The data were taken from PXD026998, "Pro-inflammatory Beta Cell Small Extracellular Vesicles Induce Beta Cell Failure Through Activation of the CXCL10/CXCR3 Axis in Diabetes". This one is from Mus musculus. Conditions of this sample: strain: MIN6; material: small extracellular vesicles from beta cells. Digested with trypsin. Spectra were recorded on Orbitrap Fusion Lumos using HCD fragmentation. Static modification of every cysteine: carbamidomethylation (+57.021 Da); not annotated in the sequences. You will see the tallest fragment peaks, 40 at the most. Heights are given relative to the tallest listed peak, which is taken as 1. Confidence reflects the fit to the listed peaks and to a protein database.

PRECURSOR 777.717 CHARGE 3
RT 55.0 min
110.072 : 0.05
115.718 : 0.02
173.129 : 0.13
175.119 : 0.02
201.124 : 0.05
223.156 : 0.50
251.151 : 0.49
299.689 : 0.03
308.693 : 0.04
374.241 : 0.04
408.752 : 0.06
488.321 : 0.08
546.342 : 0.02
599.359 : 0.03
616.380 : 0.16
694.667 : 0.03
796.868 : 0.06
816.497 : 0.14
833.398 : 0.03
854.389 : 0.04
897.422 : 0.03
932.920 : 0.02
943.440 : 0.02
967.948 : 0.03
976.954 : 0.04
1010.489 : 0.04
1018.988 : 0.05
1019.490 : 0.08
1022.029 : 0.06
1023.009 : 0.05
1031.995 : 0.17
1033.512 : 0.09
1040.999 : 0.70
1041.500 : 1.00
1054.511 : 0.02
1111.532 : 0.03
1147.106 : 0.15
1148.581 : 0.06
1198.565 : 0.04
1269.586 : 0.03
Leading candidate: unidentified